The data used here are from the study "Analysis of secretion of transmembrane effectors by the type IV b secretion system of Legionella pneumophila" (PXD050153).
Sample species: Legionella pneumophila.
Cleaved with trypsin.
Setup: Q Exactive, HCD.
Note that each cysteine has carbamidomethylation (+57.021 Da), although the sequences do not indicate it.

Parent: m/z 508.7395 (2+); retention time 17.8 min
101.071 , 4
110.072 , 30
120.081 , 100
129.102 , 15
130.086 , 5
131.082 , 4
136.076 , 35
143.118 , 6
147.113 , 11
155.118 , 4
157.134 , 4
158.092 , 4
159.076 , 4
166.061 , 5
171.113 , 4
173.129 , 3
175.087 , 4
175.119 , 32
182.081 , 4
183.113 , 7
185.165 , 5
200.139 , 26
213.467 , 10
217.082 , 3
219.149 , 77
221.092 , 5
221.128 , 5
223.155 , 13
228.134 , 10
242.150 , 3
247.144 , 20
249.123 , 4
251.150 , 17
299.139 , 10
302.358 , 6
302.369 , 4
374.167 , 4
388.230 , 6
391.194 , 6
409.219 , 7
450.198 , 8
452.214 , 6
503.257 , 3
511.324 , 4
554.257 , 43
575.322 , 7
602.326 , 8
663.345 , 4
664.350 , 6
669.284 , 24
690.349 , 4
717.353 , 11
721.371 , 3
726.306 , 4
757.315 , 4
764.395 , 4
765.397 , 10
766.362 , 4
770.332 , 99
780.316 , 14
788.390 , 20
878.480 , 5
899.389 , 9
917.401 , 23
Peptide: VFTDYTDR
Probability correct: 0.99
PTMs: none | Precursor error: +3.3 ppm | Intensity explained: 58% | Precursor neutral mass: 1015.464 Da | Residues whose order the peaks leave open: T6-D7
Fragment ions:
ion	m/z
F immonium	120.081
y6	770.332
a2	219.149
y4	554.257
Y immonium	136.076
y1	175.119
y5	669.284
y7	917.401
b2	247.144
y7-H2O	899.389
y7-H2O++	450.198
y3	391.194
internal FT-CO	221.128
y3-NH3	374.167
y1-NH3	158.092
internal FT	249.123
internal TD	217.082